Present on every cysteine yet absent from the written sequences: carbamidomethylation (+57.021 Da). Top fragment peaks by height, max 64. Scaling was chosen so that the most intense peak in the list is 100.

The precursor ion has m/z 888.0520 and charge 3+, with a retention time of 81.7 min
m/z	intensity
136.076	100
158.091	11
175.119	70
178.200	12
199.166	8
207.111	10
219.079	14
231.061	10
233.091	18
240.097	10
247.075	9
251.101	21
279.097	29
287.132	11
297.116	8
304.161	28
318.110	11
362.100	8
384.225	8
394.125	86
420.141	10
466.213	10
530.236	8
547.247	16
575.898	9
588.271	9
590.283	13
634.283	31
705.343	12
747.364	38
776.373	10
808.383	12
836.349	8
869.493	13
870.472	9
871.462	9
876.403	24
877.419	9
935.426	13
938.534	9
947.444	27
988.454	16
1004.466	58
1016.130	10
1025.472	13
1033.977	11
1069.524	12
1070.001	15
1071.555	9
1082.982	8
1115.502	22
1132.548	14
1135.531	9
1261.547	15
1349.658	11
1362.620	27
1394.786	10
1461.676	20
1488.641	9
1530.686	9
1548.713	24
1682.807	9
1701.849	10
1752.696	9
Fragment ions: none made
What it could be: no peptide assigned
Measured neutral mass: 2661.134 Da

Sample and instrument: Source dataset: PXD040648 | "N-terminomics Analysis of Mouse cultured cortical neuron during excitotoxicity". Taxon: Mus musculus. Experimental condition: strain: C57BL/6; material: primary cortical neurons (embryonic, 7 days in vitro); medium: neurobasal medium with B27; extract: N-terminal peptide enrichment (TAILS); fraction: fraction 1. Cleaved with trypsin. Precursors were fragmented using HCD; instrument: LTQ Orbitrap.